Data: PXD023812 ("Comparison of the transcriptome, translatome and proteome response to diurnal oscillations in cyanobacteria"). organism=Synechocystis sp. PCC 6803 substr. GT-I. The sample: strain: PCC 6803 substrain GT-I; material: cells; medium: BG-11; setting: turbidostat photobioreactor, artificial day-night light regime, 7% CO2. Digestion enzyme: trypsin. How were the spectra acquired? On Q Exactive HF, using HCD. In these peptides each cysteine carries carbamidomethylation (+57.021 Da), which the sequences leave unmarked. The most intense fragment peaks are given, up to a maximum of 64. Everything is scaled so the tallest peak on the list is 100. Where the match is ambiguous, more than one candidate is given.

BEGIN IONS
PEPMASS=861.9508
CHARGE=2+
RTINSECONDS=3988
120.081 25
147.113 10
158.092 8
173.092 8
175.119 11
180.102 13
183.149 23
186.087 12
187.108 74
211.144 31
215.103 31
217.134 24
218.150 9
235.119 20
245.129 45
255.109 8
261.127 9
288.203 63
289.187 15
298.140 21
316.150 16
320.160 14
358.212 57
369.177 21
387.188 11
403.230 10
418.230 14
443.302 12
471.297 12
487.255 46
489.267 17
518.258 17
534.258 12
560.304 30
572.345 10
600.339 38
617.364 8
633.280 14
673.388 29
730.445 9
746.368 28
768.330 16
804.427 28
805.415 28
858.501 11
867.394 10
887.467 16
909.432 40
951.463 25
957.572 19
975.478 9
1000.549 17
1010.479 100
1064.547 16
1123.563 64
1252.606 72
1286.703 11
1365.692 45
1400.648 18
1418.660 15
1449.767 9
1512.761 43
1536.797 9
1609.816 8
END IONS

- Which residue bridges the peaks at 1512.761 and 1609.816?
  Peak-to-peak difference 97.055; matches proline (P), residue mass 97.053.

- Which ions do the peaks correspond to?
  y1 175.12 | y2 288.20 | y3 403.23 | y4 518.26 | y5 633.28 | y6 746.37 | y7 909.43 | y8 1010.48 | y9 1123.56 | y10 1252.61 | y11 1365.69 | y12 1512.76 | y13 1609.82 | y13++ 805.42 | b2 211.14 | b3 358.21 | b4 471.30 | b5 600.34 | y1-NH3 158.09 | a2 183.15 | a4 443.30 | a5 572.35 | PF-CO internal 217.13 | PF internal 245.13 | PFLE internal 487.26 | immonium F 120.08

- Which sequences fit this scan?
  1) IPFLEITYLDDDLR	99%
Likely interfering peptide: DVTAFVPHTYDATVLM(+15.99)MLAAEAAK (3+), giving y1 147.11 | b2 215.10 | y2 218.15 | y3 289.19 | b3 316.15 | b4 387.19 | y4 418.23 | y5 489.27 | b5 534.26 | y6 560.30 | y7 673.39 | y8 804.43 | y9 951.46 | y10 1064.55 | b13 1418.66